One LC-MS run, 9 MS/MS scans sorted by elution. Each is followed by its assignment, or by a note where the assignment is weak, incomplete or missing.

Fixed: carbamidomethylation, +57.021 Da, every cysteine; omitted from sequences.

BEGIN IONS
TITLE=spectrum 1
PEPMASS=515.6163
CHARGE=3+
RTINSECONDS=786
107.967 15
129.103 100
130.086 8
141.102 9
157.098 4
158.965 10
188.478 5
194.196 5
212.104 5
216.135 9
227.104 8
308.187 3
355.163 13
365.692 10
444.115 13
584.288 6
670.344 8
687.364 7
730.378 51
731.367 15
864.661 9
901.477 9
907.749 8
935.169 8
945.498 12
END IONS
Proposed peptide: KPSSTVSKPEQTQK (90%)
Precursor mass error: +4.2 ppm | Measured neutral mass: 1543.827 Da
Peaks accounted for: 129.103: y1-H2O; 130.086: y1-NH3; 157.098: b3++; 355.163: PEQ internal; 365.692: y6++; 670.344: b7-NH3; 687.364: b7; 730.378: y6; 945.498: y8

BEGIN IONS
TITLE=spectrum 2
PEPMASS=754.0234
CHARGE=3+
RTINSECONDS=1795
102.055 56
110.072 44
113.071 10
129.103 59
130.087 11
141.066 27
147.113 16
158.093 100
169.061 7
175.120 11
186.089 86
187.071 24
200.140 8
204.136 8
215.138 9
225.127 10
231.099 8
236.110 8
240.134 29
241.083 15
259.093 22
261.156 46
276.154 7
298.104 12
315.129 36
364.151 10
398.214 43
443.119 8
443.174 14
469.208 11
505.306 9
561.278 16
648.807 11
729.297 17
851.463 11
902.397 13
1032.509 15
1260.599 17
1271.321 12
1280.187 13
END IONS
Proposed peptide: NAEELGEEKNNIQTEYHGGK (90%)
Precursor mass error: +3.5 ppm | Measured neutral mass: 2259.048 Da
Peaks accounted for: 102.055: imm. E; 110.072: imm. H; 129.103: y1-H2O; 130.087: y1-NH3; 147.113: y1; 158.093: a2; 169.061: b2-NH3; 186.089: b2; 187.071: GE internal; 204.136: y2; 231.099: TE internal; 241.083: EE-H2O internal; 259.093: EE internal; 261.156: y3; 298.104: b3-NH3; 315.129: b3; 398.214: y4; 561.278: y5; 902.397: y8-NH3; 1032.509: y9; 1260.599: y11

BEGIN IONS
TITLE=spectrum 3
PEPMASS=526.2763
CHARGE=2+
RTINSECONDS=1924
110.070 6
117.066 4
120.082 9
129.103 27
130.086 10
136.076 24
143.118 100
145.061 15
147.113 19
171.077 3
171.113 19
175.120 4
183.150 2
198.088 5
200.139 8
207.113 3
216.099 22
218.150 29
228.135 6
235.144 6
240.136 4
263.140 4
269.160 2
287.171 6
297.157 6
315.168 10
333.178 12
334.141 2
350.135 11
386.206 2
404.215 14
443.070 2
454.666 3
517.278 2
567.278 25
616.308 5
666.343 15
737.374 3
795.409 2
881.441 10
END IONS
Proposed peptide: GLSGAVYADAK (99%)
Precursor mass error: +3.3 ppm | Measured neutral mass: 1050.538 Da
Peaks accounted for: 117.066: SG-CO internal; 129.103: y1-H2O; 130.086: y1-NH3; 136.076: imm. Y; 143.118: a2; 145.061: SG internal; 147.113: y1; 171.113: b2; 198.088: SGA-H2O internal; 200.139: y2-H2O; 216.099: SGA internal; 218.150: y2; 228.135: GAV internal; 235.144: VY-CO internal; 240.136: b3-H2O; 263.140: VY internal; 287.171: a4; 297.157: b4-H2O; 315.168: b4; 333.178: y3; 350.135: YAD internal; 386.206: b5; 404.215: y4; 567.278: y5; 666.343: y6; 881.441: y9

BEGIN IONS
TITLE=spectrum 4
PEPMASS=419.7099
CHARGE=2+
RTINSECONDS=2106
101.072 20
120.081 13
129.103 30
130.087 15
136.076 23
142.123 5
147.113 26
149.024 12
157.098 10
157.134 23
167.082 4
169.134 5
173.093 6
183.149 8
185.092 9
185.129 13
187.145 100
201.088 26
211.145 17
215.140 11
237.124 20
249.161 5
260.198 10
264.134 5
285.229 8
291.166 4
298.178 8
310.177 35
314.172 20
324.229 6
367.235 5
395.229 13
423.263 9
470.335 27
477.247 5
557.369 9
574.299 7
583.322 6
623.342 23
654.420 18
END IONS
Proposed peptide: TYPWGSK (95%)
Precursor mass error: +3.7 ppm | Protein: mannose-6-phosphate isomerase (manA, A0AAE6M811) | Location: 13-19 | Measured neutral mass: 837.405 Da
Peaks accounted for: 129.103: y1-H2O; 130.087: y1-NH3; 136.076: imm. Y; 147.113: y1; 237.124: a2; 291.166: y3; 477.247: y4; 574.299: y5

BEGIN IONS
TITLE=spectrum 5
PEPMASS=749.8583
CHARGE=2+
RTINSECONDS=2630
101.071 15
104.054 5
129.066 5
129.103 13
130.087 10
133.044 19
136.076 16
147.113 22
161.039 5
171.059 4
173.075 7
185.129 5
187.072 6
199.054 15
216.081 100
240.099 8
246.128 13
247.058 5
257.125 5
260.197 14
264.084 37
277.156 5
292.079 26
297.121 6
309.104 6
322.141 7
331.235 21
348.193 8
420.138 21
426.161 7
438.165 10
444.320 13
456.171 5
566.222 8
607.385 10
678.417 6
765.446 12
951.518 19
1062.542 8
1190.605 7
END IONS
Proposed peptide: CMQQGESAYLALK (99%)
Precursor mass error: +4.3 ppm | Protein: Metalloprotease TldD/E C-terminal domain-containing protein (FUT82_12650, A0A0B7GWA9) | Location: 247-259 | Measured neutral mass: 1497.702 Da
Peaks accounted for: 101.071: imm. Q; 104.054: imm. M; 129.103: y1-H2O; 130.087: y1-NH3; 133.044: a1; 136.076: imm. Y; 147.113: y1; 185.129: LA internal; 187.072: GE internal; 257.125: QQ internal; 260.197: y2; 264.084: a2; 277.156: YL internal; 292.079: b2; 322.141: SAY internal; 331.235: y3; 348.193: AYL internal; 420.138: b3; 444.320: y4; 607.385: y5; 678.417: y6; 765.446: y7; 951.518: y9; 1062.542: y10-NH3; 1190.605: y11-NH3

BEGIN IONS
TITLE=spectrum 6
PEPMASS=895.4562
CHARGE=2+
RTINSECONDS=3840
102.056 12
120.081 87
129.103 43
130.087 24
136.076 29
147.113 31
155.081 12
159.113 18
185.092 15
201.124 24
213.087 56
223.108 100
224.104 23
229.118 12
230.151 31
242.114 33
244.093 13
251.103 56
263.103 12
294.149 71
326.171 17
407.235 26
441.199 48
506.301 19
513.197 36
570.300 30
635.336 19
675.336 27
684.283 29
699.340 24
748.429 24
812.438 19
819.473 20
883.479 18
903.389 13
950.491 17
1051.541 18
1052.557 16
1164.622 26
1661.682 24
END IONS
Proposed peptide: SYFDILTFKGDDLQK (99%)
Precursor mass error: +2.5 ppm | Protein: Lipoprotein (FUT82_01820, A0AAF1DBI8) | Location: 175-189 | Measured neutral mass: 1788.898 Da
Peaks accounted for: 120.081: imm. F; 129.103: y1-H2O; 130.087: y1-NH3; 136.076: imm. Y; 147.113: y1; 223.108: a2; 251.103: b2; 513.197: b4; 675.336: y6; 950.491: y8; 1051.541: y9; 1164.622: y10

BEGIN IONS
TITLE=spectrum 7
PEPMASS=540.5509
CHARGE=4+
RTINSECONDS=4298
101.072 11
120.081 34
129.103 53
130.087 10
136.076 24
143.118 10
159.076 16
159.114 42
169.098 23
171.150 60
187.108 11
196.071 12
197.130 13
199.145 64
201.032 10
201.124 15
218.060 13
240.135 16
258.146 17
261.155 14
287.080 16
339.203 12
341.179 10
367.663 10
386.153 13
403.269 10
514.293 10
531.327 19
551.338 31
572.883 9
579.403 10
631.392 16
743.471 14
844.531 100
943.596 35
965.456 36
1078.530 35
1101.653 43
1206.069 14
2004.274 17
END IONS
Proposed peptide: GCSVEDIVVVSAVTLVQAGKK (90%)
Precursor mass error: +3.6 ppm | Protein: Phosphate acetyltransferase (pta, A0A0B7GS72) | Location: 315-335 | Measured neutral mass: 2158.174 Da
Peaks accounted for: 101.072: imm. Q; 129.103: y1-H2O; 130.087: y1-NH3; 218.060: b2; 240.135: VSA-H2O internal; 258.146: VSA internal; 287.080: b3-H2O; 386.153: b4-H2O; 403.269: y4; 514.293: y5-NH3; 531.327: y5; 551.338: y11++; 743.471: y7; 844.531: y8; 943.596: y9; 1101.653: y11

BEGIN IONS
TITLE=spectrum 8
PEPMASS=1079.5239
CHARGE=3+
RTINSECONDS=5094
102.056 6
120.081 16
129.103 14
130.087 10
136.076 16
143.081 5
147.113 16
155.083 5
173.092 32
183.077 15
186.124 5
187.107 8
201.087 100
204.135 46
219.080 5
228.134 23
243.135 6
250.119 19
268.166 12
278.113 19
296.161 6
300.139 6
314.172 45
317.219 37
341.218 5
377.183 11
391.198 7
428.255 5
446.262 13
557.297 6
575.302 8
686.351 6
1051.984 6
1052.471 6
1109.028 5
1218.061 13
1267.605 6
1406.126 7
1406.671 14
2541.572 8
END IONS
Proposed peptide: EAIINYVSMLGCSYEEGRDLFTLEELGK (90%)
Precursor mass error: +2.5 ppm | Protein: Glutamate--tRNA ligase (gltX, A0A0B7GWK5) | Location: 272-299 | Measured neutral mass: 3235.550 Da
Peaks accounted for: 102.056: a1; 120.081: imm. F; 129.103: y1-H2O; 130.087: y1-NH3; 136.076: imm. Y; 147.113: y1; 173.092: a2; 183.077: b2-H2O; 186.124: y2-H2O; 187.107: y2-NH3; 201.087: b2; 204.135: y2; 219.080: SM internal; 228.134: IN internal; 243.135: LE internal; 250.119: NY-CO internal; 278.113: NY internal; 296.161: b3-H2O; 314.172: b3; 317.219: y3; 341.218: IIN internal; 377.183: NYV internal; 391.198: INY internal; 428.255: y4-H2O; 446.262: y4; 557.297: y5-H2O; 575.302: y5; 686.351: b6-H2O; 1051.984: y18++

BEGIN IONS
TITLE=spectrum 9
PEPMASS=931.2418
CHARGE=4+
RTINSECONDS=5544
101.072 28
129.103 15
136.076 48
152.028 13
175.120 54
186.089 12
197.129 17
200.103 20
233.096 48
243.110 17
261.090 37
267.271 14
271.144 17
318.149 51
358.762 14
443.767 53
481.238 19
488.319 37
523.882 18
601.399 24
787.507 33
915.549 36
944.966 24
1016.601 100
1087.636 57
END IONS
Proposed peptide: EMVDYTKNQILVQSGTAMLAQANQATQSVLSLLR (60%); else anything else (40%)
Measured neutral mass: 3720.938 Da
Peaks accounted for: 101.072: imm. Q; 136.076: imm. Y; 175.120: y1; 186.089: AN internal; 200.103: AQ internal; 233.096: a2; 261.090: b2; 488.319: y4; 601.399: y5; 787.507: y7; 915.549: y8; 1016.601: y9; 1087.636: y10

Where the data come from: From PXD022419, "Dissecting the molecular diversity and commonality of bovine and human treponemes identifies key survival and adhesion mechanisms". Sample details: material: cell pellet. Proteins were subjected to digestion with trypsin. The experiment used Q Exactive as its mass spectrometer.